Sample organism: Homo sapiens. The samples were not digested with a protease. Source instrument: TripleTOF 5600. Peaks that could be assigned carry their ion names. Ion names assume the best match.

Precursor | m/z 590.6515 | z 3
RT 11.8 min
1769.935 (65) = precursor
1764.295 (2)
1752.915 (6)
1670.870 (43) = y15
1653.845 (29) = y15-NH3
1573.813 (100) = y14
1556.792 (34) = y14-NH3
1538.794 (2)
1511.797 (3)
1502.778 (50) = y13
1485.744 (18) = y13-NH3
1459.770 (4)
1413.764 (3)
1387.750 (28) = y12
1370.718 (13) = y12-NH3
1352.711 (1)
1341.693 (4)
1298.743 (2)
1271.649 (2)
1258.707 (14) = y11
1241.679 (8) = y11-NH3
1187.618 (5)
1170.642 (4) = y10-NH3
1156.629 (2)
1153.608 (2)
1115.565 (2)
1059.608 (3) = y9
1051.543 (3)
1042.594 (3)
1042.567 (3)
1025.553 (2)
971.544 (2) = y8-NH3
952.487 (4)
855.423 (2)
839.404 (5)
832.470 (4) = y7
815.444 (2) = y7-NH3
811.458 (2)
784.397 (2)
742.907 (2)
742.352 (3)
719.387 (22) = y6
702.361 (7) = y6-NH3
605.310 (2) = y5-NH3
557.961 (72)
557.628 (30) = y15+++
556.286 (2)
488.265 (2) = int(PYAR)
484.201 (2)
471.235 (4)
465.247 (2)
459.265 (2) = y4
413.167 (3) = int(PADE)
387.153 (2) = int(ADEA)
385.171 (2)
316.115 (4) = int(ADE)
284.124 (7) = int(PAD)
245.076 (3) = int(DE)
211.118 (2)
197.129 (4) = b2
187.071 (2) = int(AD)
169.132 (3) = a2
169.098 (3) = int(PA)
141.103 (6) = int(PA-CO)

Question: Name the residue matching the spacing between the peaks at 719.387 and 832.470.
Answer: A residue mass of 113.084, that of leucine or isoleucine (L/I), matches the observed gap of 113.083.

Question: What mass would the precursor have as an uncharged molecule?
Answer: Multiplying (m/z − 1.00728) by 3 gives a neutral mass of 1768.933 Da.

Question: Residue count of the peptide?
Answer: 16 residues.

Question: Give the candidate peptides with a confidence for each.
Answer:
* VPADEAQARIPYARVN	firm